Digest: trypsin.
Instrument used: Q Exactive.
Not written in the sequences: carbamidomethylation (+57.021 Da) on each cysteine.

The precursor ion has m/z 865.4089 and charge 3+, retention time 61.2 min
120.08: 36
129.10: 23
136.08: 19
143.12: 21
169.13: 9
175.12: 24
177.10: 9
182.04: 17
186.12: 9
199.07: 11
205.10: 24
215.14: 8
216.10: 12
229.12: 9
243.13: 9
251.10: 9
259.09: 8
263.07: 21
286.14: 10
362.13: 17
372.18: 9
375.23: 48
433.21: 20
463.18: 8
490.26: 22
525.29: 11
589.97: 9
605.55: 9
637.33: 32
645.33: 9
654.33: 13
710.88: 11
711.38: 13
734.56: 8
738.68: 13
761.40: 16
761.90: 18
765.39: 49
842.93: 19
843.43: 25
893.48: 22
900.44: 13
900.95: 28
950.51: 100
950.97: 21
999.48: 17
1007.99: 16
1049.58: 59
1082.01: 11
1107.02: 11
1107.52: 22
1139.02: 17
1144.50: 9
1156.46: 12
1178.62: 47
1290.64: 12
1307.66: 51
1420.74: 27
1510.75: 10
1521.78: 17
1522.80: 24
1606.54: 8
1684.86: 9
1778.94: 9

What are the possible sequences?
FGIDM(ox)NTDYTLEEVGKQFDVTR
Reliability: 0.99

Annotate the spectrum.
120.08 (Imm-F) | 136.08 (Imm-Y) | 175.12 (y1) | 177.10 (a2) | 186.12 (internal-GK) | 205.10 (b2) | 215.14 (internal-TL) | 216.10 (internal-NT) | 229.12 (internal-ID) | 243.13 (internal-LE) | 259.09 (internal-EE) | 263.07 (internal-DM(ox)) | 286.14 (internal-GID) | 372.18 (internal-LEE) | 375.23 (y3) | 433.21 (b4) | 490.26 (y4) | 525.29 (y9++) | 637.33 (y5) | 645.33 (y11-H2O++) | 654.33 (y11++) | 710.88 (y12++) | 711.38 (y12++ isotope) | 761.40 (y13++) | 761.90 (y13++ isotope) | 765.39 (y6) | 842.93 (y14++) | 843.43 (y14++ isotope) | 893.48 (y7) | 900.44 (y15++) | 950.51 (y8) | 950.97 (y16++) | 999.48 (y17-NH3++) | 1007.99 (y17++) | 1049.58 (y9) | 1107.02 (y19-CH4SO++) | 1107.52 (y19-CH4SO++ isotope) | 1139.02 (y19++) | 1156.46 (b10-H2O) | 1178.62 (y10) | 1290.64 (y11-NH3) | 1307.66 (y11) | 1420.74 (y12) | 1521.78 (y13) | 1522.80 (y13 isotope) | 1684.86 (y14)

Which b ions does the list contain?
b2 and b4.

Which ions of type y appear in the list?
y1, y3, y4, y5, y6, y7, y8, y9, y10, y11, y12, y13, y14, y15, y16, y17 and y19.

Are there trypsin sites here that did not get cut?
The count is 1, after K16.